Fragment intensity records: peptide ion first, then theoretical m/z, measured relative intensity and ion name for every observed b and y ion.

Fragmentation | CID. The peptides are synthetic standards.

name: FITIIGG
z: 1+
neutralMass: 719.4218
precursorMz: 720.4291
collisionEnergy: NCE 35
mass: [246.145, 261.160, 359.229, 362.207, 460.277, 475.292, 573.361, 588.376, 645.397]
height: [1, 2, 2, 5, 6, 41, 1, 100, 48]
ann: ["y3", "b2", "y4", "b3", "y5", "b4", "y6", "b5", "b6"]

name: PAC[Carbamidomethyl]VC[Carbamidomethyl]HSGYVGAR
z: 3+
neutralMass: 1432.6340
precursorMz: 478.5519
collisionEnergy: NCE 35
mass: [169.097, 175.119, 303.178, 329.128, 355.185, 363.147, 402.246, 406.663, 423.714, 428.196, 435.173, 503.730, 516.705, 553.264, 565.309, 566.239, 588.227, 594.750, 622.331, 633.279, 668.798, 709.363, 725.286, 846.422, 1006.452]
height: [9, 3, 12, 13, 3, 20, 15, 20, 11, 7, 7, 13, 9, 20, 11, 8, 9, 2, 27, 100, 67, 28, 4, 4, 2]
ann: ["b2", "y1", "y3", "b3", "y7 2+", "b6 2+", "y4", "b7 2+", "y8 2+", "b4", "b8 2+", "y9 2+", "b9 2+", "y10 2+", "y5", "b10 2+", "b5", "b11 2+", "y6", "y11 2+", "y12 2+", "y7", "b6", "y8", "y9"]

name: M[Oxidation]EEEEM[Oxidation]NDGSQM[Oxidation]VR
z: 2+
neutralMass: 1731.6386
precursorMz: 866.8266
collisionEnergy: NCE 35
mass: [274.187, 277.085, 406.128, 421.223, 535.170, 549.281, 599.745, 636.313, 664.213, 693.335, 728.788, 793.309, 808.362, 811.248, 922.405, 925.291, 1040.318, 1069.440, 1097.340, 1184.372, 1198.483, 1312.430, 1327.525, 1456.568, 1459.466, 1558.534]
height: [12, 10, 27, 33, 23, 40, 6, 35, 25, 100, 21, 15, 58, 25, 65, 19, 50, 58, 10, 12, 52, 15, 44, 21, 12, 27]
ann: ["y2", "b2", "b3", "y3", "b4", "y4", "y10 2+", "y5", "b5", "y6", "y12 2+", "y13 2+", "y7", "b6", "y8", "b7", "b8", "y9", "b9", "b10", "y10", "b11", "y11", "y12", "b12", "b13"]